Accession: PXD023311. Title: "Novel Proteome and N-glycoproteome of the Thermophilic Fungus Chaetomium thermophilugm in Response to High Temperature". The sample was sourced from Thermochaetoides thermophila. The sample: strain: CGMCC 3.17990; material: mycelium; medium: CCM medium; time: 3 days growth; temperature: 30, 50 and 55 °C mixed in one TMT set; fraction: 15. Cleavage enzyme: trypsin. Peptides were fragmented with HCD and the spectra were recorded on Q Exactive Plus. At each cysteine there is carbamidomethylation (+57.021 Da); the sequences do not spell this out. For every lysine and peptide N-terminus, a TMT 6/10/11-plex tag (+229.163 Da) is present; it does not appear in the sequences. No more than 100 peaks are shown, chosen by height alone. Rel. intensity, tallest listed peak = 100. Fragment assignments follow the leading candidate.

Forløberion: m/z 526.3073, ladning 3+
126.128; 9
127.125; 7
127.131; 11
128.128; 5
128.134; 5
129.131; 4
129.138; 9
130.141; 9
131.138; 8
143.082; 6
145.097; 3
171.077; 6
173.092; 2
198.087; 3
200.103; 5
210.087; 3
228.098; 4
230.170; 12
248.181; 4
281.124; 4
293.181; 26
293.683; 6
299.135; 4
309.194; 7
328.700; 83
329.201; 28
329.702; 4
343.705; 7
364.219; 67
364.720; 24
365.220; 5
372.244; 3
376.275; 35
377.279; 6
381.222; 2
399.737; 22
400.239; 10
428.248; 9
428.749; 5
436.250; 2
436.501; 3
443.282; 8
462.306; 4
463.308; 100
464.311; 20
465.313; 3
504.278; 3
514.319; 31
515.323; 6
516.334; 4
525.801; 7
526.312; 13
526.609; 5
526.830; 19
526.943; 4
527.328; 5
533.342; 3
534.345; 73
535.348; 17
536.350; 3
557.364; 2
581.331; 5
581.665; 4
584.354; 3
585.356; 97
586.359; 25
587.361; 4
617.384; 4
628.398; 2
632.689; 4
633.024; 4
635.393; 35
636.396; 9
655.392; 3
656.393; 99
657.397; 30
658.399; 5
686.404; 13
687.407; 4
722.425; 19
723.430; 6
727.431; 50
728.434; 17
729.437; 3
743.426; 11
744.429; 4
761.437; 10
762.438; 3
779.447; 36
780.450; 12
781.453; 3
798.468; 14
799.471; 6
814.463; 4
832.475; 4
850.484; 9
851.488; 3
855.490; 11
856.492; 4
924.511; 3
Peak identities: 376.275 = y1, 463.308 = y2, 534.345 = y3, 635.393 = y4, 722.425 = y5, 779.447 = y6, 850.484 = y7, 372.244 = b2, 443.282 = b3, 514.319 = b4, 585.356 = b5, 656.393 = b6, 727.431 = b7, 798.468 = b8, 855.490 = b9, 516.334 = y3-H2O, 617.384 = y4-H2O, 309.194 = y4-H2O++, 761.437 = y6-H2O, 381.222 = y6-H2O++, 832.475 = y7-H2O, 924.511 = b10-H2O, 557.364 = a5, 628.398 = a6, 143.082 = internal-AA, 145.097 = internal-TA-CO, 173.092 = internal-TA, 200.103 = internal-AAG, 230.170 = cleaved tag, 126.128 = reporter ion, 127.125 = reporter ion, 127.131 = reporter ion, 128.128 = reporter ion, 128.134 = reporter ion, 129.131 = reporter ion, 129.138 = reporter ion, 130.141 = reporter ion, 131.138 = reporter ion, 377.279 = y1 isotope, 464.311 = y2 isotope, 465.313 = y2 2nd isotope, 515.323 = b4 isotope, 535.348 = y3 isotope, 536.350 = y3 2nd isotope, 586.359 = b5 isotope, 587.361 = b5 2nd isotope, 636.396 = y4 isotope, 657.397 = b6 isotope, 658.399 = b6 2nd isotope, 723.430 = y5 isotope, 728.434 = b7 isotope, 729.437 = b7 2nd isotope, 762.438 = y6-H2O isotope, 780.450 = y6 isotope, 781.453 = y6 2nd isotope, 799.471 = b8 isotope, 851.488 = y7 isotope, 856.492 = b9 isotope
Peptide: AAAAAAAAGSTASK
P(correct): 99%
Close rivals: none in contention
Molecular formula: C61[13C]8H119N17[15N]2O22
Precursor mass error: +0.9 ppm
Explained intensity: 68%
Source protein: Dolichol phosphate-mannose biosynthesis regulatory protein (CTHT_0025220, G0S5X0)
Location: 131-144